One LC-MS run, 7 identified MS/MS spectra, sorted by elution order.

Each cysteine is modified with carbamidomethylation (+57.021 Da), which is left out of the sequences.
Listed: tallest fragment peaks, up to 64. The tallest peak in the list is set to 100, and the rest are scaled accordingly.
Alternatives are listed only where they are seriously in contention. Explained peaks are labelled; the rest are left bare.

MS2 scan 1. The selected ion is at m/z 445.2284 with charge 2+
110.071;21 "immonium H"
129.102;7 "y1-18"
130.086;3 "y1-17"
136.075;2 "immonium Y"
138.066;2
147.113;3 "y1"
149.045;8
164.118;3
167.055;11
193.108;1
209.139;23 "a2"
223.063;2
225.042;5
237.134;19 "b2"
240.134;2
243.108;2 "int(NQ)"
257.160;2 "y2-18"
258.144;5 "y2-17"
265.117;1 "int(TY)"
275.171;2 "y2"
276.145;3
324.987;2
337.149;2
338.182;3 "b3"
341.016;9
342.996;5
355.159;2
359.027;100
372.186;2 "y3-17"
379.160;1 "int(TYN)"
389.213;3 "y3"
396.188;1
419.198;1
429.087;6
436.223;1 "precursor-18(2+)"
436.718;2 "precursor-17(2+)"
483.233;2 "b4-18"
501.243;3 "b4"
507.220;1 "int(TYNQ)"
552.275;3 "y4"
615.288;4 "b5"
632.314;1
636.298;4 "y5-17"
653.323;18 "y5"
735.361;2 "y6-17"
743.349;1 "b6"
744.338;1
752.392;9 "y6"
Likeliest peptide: HVTYNQK (prob. 99%)
Modifications: none | Calculated monoisotopic mass: 888.4454 Da | Share of listed intensity explained: 47% | Organism: Homo sapiens | Residues whose order the peaks leave open: none

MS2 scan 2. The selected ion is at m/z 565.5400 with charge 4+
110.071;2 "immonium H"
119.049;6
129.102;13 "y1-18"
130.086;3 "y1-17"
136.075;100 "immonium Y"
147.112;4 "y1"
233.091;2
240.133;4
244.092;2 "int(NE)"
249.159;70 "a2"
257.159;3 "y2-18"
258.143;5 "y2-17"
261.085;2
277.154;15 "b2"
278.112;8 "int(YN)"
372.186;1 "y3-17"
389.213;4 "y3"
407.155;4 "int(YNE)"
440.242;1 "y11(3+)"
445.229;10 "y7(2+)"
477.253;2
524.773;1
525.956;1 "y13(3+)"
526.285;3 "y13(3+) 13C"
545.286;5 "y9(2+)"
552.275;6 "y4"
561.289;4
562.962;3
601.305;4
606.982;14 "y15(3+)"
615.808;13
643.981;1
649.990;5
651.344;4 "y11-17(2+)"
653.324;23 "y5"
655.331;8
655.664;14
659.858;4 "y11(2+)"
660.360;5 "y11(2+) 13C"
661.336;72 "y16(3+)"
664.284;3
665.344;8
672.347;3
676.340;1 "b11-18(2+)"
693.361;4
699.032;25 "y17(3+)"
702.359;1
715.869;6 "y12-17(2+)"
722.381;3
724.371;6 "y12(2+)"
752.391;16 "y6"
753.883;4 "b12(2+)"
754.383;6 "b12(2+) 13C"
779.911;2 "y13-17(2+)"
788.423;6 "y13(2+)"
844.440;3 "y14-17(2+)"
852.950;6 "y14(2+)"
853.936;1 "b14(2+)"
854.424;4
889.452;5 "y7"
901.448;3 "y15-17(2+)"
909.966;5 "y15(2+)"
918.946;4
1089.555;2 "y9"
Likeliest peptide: YLYNEKETKSLHVTYNQK isolated at M+1 (prob. 90%)
Modifications: none | Calculated monoisotopic mass: 2257.1379 Da | Share of listed intensity explained: 83% | Organism: Homo sapiens | Residues whose order the peaks leave open: T8-K9, S10-L11, N16-Q17

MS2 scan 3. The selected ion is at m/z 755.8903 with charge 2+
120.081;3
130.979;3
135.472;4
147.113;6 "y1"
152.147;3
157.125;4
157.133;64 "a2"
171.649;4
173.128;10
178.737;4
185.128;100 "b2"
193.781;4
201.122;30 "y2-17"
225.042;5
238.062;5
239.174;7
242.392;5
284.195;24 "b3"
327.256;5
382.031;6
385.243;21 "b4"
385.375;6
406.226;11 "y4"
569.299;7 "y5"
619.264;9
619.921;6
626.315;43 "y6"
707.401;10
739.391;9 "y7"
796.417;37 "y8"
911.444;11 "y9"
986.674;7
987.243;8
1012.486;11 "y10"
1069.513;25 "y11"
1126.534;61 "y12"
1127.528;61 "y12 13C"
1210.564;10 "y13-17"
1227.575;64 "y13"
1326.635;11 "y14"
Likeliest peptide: AIVTGGTDGIGYSTAK (prob. 99%)
Modifications: none | Calculated monoisotopic mass: 1509.7675 Da | Share of listed intensity explained: 84% | Organism: Homo sapiens | Residues whose order the peaks leave open: A1-I2, S13-A15

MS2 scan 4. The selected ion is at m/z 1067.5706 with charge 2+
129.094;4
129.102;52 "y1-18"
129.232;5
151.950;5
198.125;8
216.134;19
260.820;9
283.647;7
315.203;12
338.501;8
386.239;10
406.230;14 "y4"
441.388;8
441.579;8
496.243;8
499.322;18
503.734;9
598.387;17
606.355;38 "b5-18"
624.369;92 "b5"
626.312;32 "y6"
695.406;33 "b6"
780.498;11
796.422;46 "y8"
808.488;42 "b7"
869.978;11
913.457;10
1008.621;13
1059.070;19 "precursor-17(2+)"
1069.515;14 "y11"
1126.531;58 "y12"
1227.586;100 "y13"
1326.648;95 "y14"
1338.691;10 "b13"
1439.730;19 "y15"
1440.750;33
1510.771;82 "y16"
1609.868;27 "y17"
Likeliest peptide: RPDRVAIVTGGTDGIGYSTAK (prob. 90%)
Modifications: none | Calculated monoisotopic mass: 2133.1178 Da | Share of listed intensity explained: 77% | Organism: Homo sapiens | Residues whose order the peaks leave open: R1-R4, G11-D13, G14-I15, G16-Y17, S18-K21

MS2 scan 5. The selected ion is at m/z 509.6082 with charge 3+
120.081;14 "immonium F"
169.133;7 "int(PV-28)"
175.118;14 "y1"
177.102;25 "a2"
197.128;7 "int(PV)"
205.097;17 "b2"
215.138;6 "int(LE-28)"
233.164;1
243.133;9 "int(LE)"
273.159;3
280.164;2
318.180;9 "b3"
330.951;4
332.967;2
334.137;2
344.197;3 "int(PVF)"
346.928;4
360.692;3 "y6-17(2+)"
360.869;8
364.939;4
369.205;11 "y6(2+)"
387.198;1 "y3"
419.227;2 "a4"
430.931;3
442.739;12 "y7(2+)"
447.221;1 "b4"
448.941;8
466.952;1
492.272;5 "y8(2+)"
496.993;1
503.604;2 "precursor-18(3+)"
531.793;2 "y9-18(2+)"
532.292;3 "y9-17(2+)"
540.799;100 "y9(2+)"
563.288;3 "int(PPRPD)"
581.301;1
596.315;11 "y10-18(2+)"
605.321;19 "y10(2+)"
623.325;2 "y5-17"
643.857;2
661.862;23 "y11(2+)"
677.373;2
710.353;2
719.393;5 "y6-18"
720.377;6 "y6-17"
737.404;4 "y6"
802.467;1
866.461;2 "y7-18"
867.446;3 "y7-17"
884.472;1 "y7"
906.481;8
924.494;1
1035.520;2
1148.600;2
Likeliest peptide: GFLEPVFPPRPDR (prob. 99%)
Modifications: none | Calculated monoisotopic mass: 1525.8041 Da | Share of listed intensity explained: 84% | Organism: Homo sapiens | Residues whose order the peaks leave open: G1-F2, P8-R10, P11-D12

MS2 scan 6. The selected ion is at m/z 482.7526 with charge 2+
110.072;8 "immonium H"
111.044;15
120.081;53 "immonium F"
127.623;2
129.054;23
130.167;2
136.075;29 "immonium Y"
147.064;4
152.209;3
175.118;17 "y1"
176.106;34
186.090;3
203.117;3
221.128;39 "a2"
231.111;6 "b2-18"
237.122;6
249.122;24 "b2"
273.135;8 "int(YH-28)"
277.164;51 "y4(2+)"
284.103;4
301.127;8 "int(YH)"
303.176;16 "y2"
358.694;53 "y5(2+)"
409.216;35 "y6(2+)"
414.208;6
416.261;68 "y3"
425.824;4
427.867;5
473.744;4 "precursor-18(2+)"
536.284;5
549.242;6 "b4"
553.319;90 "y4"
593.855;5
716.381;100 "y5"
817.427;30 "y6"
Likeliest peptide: FTYHLQR (prob. 99%)
Modifications: none | Calculated monoisotopic mass: 963.4926 Da | Share of listed intensity explained: 84% | Organism: Homo sapiens | Residues whose order the peaks leave open: none

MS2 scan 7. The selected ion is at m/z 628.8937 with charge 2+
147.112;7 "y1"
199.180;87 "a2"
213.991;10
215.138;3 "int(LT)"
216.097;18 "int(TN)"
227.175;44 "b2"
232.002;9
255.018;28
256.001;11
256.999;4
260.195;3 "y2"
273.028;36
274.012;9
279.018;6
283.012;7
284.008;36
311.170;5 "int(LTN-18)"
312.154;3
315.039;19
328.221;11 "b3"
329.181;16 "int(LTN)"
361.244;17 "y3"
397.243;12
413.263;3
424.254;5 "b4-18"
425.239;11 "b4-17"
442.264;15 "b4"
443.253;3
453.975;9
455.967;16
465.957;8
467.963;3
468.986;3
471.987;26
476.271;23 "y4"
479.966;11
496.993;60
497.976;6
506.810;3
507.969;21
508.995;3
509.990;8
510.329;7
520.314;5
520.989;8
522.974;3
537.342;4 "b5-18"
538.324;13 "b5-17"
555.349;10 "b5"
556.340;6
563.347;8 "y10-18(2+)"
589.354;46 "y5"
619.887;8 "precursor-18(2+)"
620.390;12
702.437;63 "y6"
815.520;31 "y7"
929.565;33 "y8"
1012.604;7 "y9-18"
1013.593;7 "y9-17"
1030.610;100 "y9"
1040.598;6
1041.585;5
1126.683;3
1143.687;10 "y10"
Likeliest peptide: LLTNLLLDTLK (prob. 99%)
Modifications: none | Calculated monoisotopic mass: 1255.7751 Da | Share of listed intensity explained: 59% | Organism: Homo sapiens | Residues whose order the peaks leave open: none

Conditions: This one is from Homo sapiens. Precursors were fragmented using HCD.